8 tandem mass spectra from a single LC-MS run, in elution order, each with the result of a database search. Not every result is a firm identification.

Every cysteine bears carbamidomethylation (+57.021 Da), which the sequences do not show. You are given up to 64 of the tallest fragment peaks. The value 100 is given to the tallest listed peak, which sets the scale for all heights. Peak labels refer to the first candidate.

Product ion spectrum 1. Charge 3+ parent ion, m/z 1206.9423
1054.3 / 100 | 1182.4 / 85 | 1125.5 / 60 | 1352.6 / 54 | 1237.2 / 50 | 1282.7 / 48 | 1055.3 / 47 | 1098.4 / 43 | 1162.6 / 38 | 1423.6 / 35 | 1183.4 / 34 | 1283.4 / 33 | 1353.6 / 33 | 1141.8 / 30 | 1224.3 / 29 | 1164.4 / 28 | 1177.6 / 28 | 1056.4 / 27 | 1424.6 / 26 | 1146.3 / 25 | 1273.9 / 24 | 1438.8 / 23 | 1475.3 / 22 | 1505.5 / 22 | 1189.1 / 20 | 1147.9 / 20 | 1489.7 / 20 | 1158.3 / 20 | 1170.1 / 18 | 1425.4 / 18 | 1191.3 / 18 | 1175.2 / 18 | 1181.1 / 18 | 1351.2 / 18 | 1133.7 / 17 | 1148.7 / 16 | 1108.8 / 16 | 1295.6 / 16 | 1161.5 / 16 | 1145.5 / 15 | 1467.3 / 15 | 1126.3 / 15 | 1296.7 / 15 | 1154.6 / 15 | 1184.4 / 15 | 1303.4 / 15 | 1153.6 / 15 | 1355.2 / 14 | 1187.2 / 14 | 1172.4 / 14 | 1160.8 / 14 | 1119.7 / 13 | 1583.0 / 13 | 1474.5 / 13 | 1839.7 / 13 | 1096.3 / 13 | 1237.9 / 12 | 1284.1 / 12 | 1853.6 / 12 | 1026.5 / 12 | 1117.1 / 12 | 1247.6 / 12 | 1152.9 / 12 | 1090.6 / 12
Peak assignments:
  1054.3 y9
  1125.5 y10 +A
  1182.4 y11 +G
  1295.6 y12 +L
  1352.6 y13 +G
  1423.6 y14 +A
  1467.3 y27 2+
  1098.4 b19 2+
  1133.7 b20 2+ +A
  1247.6 b23 2+ +GLG
  1282.7 b24 2+ +A
  1583.0 b30 2+
  1164.4 y11-H2O
  1055.3 y9 M+1
  1126.3 y10 M+1
  1183.4 y11 M+1
  1296.7 y12 M+1
  1353.6 y13 M+1
  1424.6 y14 M+1
Candidate: ISNLKENTLYQFQVSAMNIAGLGAPSTVSECFK selected as M+1 (confidence 65%) / ISN[Deamidated]LKENTLYQFQVSAMNIAGLGAPSTVSECFK (confidence 10%) / ISNLKEN[Deamidated]TLYQFQVSAMNIAGLGAPSTVSECFK (confidence 5%) / another sequence or form (confidence 20%)

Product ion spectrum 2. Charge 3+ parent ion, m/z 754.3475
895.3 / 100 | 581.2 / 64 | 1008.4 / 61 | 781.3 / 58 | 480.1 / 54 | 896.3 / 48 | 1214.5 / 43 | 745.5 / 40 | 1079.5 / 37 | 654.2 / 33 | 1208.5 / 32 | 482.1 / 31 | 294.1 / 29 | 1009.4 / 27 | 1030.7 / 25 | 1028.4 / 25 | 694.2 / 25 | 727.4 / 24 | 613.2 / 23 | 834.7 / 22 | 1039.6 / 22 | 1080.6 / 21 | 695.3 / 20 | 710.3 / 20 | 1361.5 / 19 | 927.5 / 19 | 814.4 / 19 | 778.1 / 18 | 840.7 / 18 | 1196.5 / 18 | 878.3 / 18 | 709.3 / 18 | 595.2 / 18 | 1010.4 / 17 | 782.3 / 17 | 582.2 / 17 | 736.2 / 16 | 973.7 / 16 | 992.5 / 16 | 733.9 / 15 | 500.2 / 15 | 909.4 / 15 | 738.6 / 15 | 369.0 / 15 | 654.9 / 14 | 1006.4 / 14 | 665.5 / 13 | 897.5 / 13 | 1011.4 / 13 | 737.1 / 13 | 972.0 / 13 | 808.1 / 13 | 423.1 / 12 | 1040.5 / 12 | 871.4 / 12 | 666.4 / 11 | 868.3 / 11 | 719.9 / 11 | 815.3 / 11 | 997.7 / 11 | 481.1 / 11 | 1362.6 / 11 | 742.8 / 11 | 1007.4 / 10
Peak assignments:
  895.3 y7
  1008.4 y8 +L
  1196.5 y10 +ST
  878.3 y7-NH3
  896.3 y7 M+1
  1009.4 y8 M+1
Candidate: NSSFSGGDGRVSTLSSCREEK selected as M+1 (confidence 45%) / another sequence or form (confidence 55%)

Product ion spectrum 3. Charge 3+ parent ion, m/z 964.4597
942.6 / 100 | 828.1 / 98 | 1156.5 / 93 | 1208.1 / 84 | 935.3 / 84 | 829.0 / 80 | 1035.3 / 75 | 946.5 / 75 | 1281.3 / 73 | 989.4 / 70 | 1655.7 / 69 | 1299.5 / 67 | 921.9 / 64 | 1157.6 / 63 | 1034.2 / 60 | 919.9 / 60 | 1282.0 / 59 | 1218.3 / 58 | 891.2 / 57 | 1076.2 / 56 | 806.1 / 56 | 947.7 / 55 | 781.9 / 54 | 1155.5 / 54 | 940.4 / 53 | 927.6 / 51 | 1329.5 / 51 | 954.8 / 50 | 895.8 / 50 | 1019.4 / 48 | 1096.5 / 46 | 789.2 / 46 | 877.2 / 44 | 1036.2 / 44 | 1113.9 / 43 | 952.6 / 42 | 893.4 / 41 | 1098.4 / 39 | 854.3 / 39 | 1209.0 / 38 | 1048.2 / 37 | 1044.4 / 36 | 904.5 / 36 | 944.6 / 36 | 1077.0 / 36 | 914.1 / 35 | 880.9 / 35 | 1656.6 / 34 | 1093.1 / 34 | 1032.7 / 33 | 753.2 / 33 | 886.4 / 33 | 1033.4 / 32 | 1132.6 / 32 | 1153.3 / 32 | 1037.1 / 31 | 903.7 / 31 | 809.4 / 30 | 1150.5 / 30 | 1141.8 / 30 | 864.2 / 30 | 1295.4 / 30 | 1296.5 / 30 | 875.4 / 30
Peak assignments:
  789.2 y8
  886.4 y9 +P
  1295.4 y14
  1076.2 y21 2+
  1281.3 y25 2+
  954.8 b18 2+
  1296.5 y14 M+1
Candidate: ENSPEPSERLIQESSGAPPPEANSLQGA (confidence 60%) / another sequence or form (confidence 40%)

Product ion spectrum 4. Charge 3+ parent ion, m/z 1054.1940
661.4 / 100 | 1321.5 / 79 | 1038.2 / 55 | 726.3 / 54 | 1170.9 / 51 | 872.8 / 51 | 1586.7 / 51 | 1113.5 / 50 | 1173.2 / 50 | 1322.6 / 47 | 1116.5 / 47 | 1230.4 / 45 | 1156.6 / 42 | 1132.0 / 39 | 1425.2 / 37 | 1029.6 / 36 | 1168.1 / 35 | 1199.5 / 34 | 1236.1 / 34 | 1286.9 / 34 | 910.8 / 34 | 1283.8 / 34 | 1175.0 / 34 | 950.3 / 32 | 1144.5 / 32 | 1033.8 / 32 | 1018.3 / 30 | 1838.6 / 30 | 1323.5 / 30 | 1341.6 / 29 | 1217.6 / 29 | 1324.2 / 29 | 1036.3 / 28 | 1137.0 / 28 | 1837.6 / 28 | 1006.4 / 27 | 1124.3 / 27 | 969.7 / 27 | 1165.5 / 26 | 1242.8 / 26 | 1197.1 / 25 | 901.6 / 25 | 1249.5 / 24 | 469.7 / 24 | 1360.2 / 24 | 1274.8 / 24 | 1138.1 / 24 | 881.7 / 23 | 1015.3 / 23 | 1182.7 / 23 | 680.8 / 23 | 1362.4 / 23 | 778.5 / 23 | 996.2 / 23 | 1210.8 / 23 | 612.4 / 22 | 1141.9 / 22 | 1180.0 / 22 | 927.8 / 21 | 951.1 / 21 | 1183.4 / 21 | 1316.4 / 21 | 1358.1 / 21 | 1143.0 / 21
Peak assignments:
  612.4 y5
  726.3 y6 +N
  1321.5 y11
  661.4 y11 2+
  1029.6 y17 2+
  680.8 b13 2+
  1217.6 b22 2+
  1274.8 b23 2+ +N
  910.8 b17-H2O 2+
  1144.5 b21-H2O 2+
  1322.6 y11 M+1
Candidate: LDLDN[Deamidated]SGSLSVEEFMSLPELQQNPLVQR selected as M+1 (confidence 30%) / another sequence or form (confidence 70%)

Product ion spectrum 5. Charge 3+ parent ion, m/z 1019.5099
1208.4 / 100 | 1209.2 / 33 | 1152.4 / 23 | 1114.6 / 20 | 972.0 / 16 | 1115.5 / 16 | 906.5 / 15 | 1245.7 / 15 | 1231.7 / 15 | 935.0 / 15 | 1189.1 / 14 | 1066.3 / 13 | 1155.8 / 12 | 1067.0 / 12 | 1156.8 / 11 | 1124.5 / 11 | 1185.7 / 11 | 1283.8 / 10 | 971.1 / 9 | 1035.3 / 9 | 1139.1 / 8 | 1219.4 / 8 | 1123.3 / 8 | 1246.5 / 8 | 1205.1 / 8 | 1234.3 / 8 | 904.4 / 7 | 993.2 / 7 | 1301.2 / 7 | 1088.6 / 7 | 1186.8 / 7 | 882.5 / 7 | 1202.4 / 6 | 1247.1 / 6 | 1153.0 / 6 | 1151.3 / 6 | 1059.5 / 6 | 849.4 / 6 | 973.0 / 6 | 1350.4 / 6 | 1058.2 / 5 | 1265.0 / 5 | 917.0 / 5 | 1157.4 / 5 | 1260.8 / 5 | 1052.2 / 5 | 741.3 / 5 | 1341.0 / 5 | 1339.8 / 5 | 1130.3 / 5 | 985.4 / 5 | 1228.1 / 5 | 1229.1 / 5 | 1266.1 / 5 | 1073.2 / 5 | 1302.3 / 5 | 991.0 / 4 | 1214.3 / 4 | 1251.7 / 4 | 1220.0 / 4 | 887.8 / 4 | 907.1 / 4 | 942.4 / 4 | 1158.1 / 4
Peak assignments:
  1114.6 y10
  1185.7 y11 +A
  993.2 y18 2+
  1139.1 y20 2+ +YE
  942.4 b8
  1115.5 y10 M+1
  1186.8 y11 M+1
Candidate: GFADQFLYEYSSNYGQAPLPLLVAYTK selected as M+1 (confidence 40%) / another sequence or form (confidence 60%)

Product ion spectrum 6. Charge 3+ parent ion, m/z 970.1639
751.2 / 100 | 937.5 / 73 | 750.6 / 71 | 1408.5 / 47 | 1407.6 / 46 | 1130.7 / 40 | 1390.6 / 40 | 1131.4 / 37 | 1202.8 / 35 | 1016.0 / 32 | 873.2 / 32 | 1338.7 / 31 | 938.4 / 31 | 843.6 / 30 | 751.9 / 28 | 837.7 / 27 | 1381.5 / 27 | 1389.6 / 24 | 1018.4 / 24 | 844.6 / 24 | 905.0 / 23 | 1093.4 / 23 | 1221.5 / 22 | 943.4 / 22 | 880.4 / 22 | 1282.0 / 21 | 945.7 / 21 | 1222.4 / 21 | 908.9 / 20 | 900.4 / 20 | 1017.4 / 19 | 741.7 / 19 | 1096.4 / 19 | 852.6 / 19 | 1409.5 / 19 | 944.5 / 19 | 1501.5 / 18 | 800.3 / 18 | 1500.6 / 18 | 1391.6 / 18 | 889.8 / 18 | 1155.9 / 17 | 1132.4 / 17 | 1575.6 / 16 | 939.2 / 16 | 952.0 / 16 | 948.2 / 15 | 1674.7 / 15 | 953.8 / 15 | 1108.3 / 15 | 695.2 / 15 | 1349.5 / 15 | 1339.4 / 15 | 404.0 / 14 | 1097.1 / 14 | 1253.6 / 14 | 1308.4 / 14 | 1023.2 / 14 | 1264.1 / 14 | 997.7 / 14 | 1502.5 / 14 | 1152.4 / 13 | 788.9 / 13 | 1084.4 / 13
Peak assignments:
  1017.4 y10
  1130.7 y11 +L
  1500.6 y14 +PCI
  751.2 y14 2+
  800.3 y15 2+ +V
  900.4 y17 2+ +LS
  1202.8 y22 2+
  1108.3 b10
  1221.5 b11 +L
  1308.4 b12 +S
  1407.6 b13 +V
  889.8 b16 2+ +PCI
  1096.4 b20 2+
  1282.0 b24 2+
  1381.5 b26 2+ +VV
  880.4 b16-H2O 2+
  943.4 b9-H2O or y9-NH3
  1222.4 b11 M+1
  1408.5 b13 M+1
  1501.5 y14 M+1
Candidate: GLYGINEDVFLSVPCILGQN[Deamidated]GISDVVK selected as M+1 (confidence 80%) / GLYGINEDVFLSVPCILGQ[Deamidated]NGISDVVK selected as M+1 (confidence 5%) / another sequence or form (confidence 15%)

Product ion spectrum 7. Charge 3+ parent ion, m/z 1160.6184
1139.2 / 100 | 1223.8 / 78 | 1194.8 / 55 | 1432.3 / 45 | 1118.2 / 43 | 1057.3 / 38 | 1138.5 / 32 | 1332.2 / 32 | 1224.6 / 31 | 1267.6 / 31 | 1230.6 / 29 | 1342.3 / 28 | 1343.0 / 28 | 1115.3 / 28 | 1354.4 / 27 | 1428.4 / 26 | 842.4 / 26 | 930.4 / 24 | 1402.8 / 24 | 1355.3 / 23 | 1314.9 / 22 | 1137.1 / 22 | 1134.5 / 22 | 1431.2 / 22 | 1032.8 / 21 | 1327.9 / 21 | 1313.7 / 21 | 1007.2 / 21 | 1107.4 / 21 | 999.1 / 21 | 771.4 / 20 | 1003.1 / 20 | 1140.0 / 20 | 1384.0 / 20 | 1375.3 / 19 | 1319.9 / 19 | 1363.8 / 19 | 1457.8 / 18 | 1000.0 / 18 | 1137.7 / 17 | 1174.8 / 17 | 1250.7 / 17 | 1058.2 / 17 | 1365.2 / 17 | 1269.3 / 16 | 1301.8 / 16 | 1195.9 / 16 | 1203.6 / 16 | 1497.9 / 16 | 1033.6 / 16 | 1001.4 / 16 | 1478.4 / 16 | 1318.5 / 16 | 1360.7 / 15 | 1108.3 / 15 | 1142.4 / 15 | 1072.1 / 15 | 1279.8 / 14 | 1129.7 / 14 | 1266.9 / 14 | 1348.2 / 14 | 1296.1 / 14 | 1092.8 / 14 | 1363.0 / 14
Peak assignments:
  1139.2 y20 2+
  1267.6 y23 2+ +SGL
  1332.2 y24 2+ +E
  1432.3 y26 2+ +LS
  1203.6 b11
  1057.3 b19 2+
Candidate: ITWSELSESGLPLCDVVINLAGENILN[Deamidated]PLRR (confidence 15%) / ITWSELSESGLPLCDVVIN[Deamidated]LAGENILNPLRR (confidence 15%) / ITWSELSESGLPLCDVVINLAGEN[Deamidated]ILNPLRR (confidence 15%) / ITWSELSESGLPLCDVVINLAGENILNPLRR selected as M+1 (confidence 10%) / another sequence or form (confidence 45%)

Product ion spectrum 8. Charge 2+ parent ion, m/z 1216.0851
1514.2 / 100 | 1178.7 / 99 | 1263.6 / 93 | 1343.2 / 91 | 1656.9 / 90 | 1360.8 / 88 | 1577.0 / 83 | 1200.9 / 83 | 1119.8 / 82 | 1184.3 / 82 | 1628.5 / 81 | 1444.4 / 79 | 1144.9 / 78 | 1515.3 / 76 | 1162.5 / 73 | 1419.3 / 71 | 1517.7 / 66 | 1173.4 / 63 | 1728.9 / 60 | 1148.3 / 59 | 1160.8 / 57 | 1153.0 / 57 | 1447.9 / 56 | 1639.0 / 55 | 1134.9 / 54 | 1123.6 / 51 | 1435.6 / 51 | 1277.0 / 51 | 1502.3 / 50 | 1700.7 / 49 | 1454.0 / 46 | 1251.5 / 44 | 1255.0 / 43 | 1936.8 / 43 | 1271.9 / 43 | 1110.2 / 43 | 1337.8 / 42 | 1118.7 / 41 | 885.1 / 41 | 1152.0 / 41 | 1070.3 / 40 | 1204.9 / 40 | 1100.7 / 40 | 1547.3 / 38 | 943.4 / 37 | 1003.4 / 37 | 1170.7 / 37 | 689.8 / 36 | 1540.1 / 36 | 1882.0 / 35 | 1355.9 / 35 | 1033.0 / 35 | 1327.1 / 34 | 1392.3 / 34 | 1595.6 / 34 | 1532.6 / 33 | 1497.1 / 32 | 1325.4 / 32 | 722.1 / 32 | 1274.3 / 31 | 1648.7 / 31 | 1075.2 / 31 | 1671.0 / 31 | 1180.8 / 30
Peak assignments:
  1435.6 y13
  1532.6 y14 +P
Candidate: WAFFMASGPYLDEIAELVDAGK selected as M+1 (confidence 40%) / another sequence or form (confidence 60%)

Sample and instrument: Enzyme: trypsin. Dissociation method: CID. Expect fragment mass errors of up to 0.5 m/z.